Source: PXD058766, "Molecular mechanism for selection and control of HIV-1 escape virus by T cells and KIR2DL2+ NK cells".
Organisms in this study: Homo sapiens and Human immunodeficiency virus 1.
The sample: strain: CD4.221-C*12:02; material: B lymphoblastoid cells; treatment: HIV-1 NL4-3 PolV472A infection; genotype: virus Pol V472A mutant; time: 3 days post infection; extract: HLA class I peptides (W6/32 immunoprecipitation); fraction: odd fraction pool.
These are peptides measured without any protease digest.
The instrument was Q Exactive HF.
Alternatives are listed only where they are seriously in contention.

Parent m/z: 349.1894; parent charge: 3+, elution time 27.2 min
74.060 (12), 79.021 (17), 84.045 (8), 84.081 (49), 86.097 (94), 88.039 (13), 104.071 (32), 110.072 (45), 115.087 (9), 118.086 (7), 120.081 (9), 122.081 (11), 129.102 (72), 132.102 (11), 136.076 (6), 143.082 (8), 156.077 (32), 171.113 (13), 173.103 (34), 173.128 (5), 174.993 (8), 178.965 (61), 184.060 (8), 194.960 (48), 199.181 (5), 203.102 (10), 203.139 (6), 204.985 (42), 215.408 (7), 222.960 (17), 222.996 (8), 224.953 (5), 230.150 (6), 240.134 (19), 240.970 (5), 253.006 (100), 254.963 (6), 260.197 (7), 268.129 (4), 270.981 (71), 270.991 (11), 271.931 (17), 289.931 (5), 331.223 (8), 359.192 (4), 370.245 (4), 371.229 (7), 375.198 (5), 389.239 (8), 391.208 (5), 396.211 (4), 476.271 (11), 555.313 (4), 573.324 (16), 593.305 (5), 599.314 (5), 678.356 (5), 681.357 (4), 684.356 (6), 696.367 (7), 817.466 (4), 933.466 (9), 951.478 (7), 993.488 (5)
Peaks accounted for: y1 +L at 132.102, y2 +K at 260.197, y3 +E at 389.239, y4 +S at 476.271, y5 +P at 573.324, y3-18 at 371.229, y5-18 at 555.313, y6-18 at 684.356, imm T at 74.060, imm E-18 at 84.045, imm K-17 at 84.081, imm L/I at 86.097
Best match: NTKEPSEKL (0.90)
Molecular formula: C44H76N12O17; Explained intensity: 21%; Backbone bonds with an ion: 5 of 8; Protein: E3 ubiquitin-protein ligase RBBP6 (RBBP6, Q7Z6E9); Protein's organism: Homo sapiens